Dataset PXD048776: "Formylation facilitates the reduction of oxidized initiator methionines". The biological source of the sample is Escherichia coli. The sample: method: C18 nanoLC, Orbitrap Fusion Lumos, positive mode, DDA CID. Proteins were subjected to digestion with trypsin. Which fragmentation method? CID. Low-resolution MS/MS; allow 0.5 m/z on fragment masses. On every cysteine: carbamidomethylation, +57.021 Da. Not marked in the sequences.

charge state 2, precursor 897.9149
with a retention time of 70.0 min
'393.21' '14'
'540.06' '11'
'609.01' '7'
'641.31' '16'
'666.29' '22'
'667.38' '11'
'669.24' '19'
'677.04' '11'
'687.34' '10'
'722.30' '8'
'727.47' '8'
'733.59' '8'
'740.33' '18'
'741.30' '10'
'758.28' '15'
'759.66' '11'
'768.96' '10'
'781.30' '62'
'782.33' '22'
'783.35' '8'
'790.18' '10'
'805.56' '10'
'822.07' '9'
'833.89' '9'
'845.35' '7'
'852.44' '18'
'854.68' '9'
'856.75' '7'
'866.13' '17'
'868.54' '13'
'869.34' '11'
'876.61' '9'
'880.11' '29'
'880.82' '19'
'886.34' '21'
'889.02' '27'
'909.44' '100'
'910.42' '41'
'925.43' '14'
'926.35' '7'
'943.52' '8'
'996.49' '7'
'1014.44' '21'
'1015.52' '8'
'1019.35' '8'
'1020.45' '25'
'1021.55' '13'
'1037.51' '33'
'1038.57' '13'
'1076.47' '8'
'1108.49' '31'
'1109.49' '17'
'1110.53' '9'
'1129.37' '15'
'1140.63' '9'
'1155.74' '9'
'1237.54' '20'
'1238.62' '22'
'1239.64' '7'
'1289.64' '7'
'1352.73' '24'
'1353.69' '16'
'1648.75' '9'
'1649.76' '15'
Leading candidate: ESLLDEAQGADCLM(ox)VK, 0.99
Modifications: oxidation on M14
Calculated mass: 1793.8176 Da
Precursor error: -1.3 ppm
Bond coverage: 12 of 15
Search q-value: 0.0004
Organism: Escherichia coli
Measured neutral mass: 1793.815 Da
Stretches of unproven order: S2-L3, M14-K16
Ion assignments: 393.21 [y3 +M(ox)VK]; 666.29 [y5 +CL]; 781.30 [y6 +D]; 852.44 [y7 +A]; 909.44 [y8 +G]; 1037.51 [y9 +Q]; 1108.49 [y10 +A]; 1237.54 [y11 +E]; 677.04 [y12²⁺ +D]; 733.59 [y13²⁺ +L]; 833.89 [y15²⁺ +SL]; 687.34 [b6]; 758.28 [b7 +A]; 886.34 [b8 +Q]; 943.52 [b9 +G]; 1014.44 [b10 +A]; 1129.37 [b11 +D]; 1289.64 [b12 +C]; 1020.45 [y9-NH3]; 669.24 [b6-H2O]; 740.33 [b7-H2O]; 925.43 [b9-H2O]; 996.49 [b10-H2O]; 1648.75 [b15 or y15-NH3]; 889.02 [precursor-H2O²⁺]; 667.38 [y5 13C]; 741.30 [b7-H2O 13C]; 782.33 [y6 13C]; 910.42 [y8 13C]; 1015.52 [b10 13C]; 1021.55 [y9-NH3 13C]; 1038.57 [y9 13C]; 1109.49 [y10 13C]